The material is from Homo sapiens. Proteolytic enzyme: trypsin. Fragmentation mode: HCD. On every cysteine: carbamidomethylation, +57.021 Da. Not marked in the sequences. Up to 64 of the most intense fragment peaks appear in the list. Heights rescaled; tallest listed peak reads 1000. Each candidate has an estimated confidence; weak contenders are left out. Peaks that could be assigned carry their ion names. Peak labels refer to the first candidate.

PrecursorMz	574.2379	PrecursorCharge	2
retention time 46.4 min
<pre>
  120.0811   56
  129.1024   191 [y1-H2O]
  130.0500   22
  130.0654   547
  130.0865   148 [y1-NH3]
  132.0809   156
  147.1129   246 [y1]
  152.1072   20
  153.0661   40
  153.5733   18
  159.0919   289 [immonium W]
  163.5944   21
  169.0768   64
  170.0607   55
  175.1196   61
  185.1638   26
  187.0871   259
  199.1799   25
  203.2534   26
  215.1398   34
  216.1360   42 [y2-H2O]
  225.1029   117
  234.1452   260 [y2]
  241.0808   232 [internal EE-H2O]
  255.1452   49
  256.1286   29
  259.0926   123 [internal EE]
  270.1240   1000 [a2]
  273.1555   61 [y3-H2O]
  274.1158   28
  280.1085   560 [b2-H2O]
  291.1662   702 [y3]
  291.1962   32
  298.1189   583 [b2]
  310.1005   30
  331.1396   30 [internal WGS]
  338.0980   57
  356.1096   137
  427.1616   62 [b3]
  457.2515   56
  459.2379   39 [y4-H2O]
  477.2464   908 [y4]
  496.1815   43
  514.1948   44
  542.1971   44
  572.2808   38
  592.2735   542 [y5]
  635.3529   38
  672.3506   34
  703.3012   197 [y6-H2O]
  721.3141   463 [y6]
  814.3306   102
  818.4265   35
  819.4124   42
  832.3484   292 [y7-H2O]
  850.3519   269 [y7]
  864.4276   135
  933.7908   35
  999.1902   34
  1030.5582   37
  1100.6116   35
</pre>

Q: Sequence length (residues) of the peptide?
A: Number of residues: 9.

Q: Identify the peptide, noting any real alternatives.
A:
- (pyro)-QWEEDWGSK: almost certain

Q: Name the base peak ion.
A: m/z 270.1240 represents a2, namely the first 2 residues (QW), charge 1+, minus CO.

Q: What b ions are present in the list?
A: b2 and b3.